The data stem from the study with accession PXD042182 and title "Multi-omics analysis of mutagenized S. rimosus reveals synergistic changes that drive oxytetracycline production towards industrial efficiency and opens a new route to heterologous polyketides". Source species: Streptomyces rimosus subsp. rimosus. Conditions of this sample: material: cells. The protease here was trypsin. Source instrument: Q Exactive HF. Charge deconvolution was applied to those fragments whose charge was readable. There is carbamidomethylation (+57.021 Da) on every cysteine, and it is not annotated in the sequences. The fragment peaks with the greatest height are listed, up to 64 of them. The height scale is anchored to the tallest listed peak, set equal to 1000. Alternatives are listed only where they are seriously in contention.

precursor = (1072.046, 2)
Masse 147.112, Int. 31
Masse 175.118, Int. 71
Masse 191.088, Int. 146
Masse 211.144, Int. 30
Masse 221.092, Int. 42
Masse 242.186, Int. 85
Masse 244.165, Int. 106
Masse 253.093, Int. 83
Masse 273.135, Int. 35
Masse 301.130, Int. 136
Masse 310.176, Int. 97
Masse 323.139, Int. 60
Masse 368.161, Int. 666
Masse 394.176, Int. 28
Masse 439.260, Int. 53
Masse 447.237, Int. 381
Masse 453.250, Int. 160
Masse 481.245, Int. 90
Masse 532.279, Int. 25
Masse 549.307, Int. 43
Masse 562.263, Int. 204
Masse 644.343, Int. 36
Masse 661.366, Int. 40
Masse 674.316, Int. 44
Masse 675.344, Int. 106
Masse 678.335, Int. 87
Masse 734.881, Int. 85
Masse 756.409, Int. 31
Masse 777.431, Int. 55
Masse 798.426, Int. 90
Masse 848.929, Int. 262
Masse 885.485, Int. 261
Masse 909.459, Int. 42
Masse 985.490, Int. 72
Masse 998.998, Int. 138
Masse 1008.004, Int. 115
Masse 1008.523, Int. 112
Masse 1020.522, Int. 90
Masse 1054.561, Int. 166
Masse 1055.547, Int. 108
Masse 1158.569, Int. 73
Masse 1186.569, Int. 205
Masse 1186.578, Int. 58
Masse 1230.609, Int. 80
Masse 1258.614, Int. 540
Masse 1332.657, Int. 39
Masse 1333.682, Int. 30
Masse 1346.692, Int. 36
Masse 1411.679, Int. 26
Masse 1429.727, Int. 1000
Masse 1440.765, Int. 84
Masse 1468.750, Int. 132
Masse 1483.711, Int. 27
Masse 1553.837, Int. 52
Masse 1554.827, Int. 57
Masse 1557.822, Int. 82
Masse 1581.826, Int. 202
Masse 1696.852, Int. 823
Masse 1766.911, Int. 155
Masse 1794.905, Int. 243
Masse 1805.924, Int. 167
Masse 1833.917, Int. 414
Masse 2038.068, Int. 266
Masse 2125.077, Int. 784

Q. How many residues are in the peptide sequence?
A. Length: 17 residues.

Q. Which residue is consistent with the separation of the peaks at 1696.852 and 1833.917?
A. The gap comes to 137.065. The residue that fits is histidine (H), residue mass 137.059.

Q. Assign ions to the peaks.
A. 1696.85 -> b14 | 1258.61 -> b10 | 1833.92 -> b15 | 447.24 -> y3 | 848.93 -> b14 2+ | 885.49 -> y7 | 562.26 -> y4 | 1581.83 -> b13 | 1805.92 -> a15 | 999.00 -> b16 2+ | 1468.75 -> b12 | 675.34 -> y5 | 310.18 -> y2 | 798.43 -> b6 | 678.34 -> b11 2+ | 734.88 -> b12 2+ | 1230.61 -> a10 | 985.49 -> y16-NH3 2+ | 1554.83 -> a13 iso1 | 1553.84 -> a13 | 661.37 -> b5 | 644.34 -> b5-NH3 | 147.11 -> y1

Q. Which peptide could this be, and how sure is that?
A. RLEVYHTETEPIIDHYK (firm, 99%)

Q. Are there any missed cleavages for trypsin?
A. missed=1; after R1.

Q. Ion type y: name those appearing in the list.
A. y1, y2, y3, y4, y5 and y7.